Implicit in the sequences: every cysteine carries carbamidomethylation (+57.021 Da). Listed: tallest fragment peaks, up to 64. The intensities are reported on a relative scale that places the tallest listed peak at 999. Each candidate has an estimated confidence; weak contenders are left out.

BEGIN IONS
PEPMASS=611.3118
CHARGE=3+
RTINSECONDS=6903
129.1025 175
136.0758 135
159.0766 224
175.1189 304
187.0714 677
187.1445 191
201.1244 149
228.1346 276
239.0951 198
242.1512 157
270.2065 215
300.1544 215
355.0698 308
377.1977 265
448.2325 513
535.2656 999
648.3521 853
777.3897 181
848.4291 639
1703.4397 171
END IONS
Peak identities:
* 175.1189 = y1 +R
* 377.1977 = y3 +AM
* 448.2325 = y4 +A
* 535.2656 = y5 +S
* 648.3521 = y6 +L
* 777.3897 = y7 +E
* 848.4291 = y8 +A
* 187.0714 = b2 +DA
* 300.1544 = b3 +L
* 159.0766 = a2
* 201.1244 = int(LS)
Proposed sequence: DALATLEAAQAELSAAMR, 99%
Modified residues: none; Chemical formula: C76H130N22O28S; Theoretical neutral mass: 1830.9146 Da; Share of listed intensity explained: 73%; Bond coverage: 9 of 17; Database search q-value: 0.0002; From protein: Imelysin-like domain-containing protein (MXAN_2965, Q1D849); Precursor neutral mass: 1830.914 Da

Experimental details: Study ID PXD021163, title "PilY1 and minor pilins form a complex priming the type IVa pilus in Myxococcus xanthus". Derived from Myxococcus xanthus DK 1622. Conditions of this sample: strain: DK1622 derivative. Peptides were produced with trypsin as the protease. The instrument was Q Exactive.